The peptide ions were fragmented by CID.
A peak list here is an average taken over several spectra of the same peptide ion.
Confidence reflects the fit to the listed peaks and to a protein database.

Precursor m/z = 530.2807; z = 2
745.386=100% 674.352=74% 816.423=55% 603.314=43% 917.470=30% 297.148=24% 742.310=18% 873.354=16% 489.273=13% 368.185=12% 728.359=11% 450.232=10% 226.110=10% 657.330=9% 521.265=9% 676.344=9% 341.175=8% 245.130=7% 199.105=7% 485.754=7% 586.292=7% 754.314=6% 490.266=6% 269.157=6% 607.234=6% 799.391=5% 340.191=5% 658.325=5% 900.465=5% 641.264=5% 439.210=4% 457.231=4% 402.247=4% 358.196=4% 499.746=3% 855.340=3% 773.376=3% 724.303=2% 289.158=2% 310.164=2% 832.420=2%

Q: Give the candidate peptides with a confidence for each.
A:
  AATAAANSLNR: near certain

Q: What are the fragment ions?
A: 289.158 = y2; 489.273 = y4; 603.314 = y5; 674.352 = y6; 745.386 = y7; 816.423 = y8; 917.470 = y9; 457.231 = b6; 586.292 = y5-NH3; 657.330 = y6-NH3; 728.359 = y7-NH3; 799.391 = y8-NH3; 450.232 = y9-H2O 2+; 485.754 = y10-H2O 2+; 368.185 = b5-H2O; 521.265 = p-H2O 2+; 658.325 = y6-NH3 isotope

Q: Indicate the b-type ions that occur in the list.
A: b6.

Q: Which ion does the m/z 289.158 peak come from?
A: m/z 289.158 is assigned as y2, that is, the last 2 residues (NR), charge 1+.

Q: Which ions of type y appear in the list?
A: y2, y4, y5, y6, y7, y8 and y9.

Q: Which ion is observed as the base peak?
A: The ion at m/z 745.386 is y7, corresponding to the last 7 residues (AANSLNR), charge 1+.